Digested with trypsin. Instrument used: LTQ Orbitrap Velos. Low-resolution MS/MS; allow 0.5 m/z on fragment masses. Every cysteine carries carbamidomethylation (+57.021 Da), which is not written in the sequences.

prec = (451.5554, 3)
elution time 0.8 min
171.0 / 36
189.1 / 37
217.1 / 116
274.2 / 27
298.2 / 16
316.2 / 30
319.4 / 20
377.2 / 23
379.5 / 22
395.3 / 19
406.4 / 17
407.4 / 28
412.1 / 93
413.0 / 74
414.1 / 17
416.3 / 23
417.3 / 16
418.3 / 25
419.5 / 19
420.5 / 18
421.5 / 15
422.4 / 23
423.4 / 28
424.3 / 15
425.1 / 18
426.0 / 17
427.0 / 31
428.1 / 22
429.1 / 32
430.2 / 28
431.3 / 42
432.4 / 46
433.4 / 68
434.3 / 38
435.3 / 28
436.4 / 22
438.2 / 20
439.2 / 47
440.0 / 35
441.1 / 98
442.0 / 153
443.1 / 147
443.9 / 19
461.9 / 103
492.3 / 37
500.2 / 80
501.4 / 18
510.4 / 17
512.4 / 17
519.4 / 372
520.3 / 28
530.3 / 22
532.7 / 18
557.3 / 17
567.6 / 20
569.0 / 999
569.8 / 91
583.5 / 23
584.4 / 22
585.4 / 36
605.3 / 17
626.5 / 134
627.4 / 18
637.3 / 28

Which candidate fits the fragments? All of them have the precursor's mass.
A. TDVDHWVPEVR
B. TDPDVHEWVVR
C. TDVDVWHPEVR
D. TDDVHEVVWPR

C (TDVDVWHPEVR).

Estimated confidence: 99%
Annotated peaks: 569.0 [y9++], 519.4 [y8++], 626.5 [y10++], 217.1 [b2], 461.9 [y7++], 412.1 [y6++ or y10-H2O+++], 500.2 [y4], 431.3 [b4], 189.1 [a2], 316.2 [b3], 637.3 [y5], 274.2 [y2], 530.3 [b5], 501.4 [y4 isotope]